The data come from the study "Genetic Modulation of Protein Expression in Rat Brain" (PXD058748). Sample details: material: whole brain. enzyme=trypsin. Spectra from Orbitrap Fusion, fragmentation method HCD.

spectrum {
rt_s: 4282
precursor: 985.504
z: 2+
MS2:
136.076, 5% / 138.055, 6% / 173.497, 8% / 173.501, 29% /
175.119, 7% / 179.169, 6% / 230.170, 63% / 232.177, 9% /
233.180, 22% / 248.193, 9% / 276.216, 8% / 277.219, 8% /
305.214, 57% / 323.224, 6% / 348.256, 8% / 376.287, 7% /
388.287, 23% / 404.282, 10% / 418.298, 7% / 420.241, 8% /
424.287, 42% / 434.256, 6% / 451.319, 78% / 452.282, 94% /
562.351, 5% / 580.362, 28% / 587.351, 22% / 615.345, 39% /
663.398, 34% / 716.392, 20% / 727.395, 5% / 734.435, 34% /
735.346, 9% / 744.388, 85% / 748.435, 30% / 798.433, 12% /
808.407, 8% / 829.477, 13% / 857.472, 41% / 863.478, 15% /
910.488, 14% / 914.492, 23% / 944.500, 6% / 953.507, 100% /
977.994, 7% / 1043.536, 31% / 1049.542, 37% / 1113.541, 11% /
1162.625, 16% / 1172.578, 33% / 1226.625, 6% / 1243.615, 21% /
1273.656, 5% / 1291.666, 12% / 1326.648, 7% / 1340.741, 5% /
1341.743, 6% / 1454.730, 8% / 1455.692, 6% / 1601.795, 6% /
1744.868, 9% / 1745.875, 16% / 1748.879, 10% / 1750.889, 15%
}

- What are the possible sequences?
  (+304.21)-FYELGEEAM(+15.99)EK(+304.21)
Est. probability: 0.99

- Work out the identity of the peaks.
  451.32 is y1; 580.36 is y2; 727.40 is y3; 798.43 is y4; 1113.54 is y7; 1226.63 is y8; 452.28 is b1; 615.35 is b2; 744.39 is b3; 857.47 is b4; 914.49 is b5; 1043.54 is b6; 1172.58 is b7; 1243.62 is b8; 562.35 is y2-H2O; 663.40 is y3-CH4SO; 734.44 is y4-CH4SO; 863.48 is y5-CH4SO; 1049.54 is y7-CH4SO; 1162.63 is y8-CH4SO; 1291.67 is y9-CH4SO; 1454.73 is y10-CH4SO; 1326.65 is b9-CH4SO; 1455.69 is b10-CH4SO; 424.29 is a1; 587.35 is a2; 716.39 is a3; 829.48 is a4; 953.51 is precursor-CH4SO 2+; 136.08 is Y immonium; 305.21 is tag ion

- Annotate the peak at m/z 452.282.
  Peak m/z 452.282 -> b1: the first residue (F), charge 1+.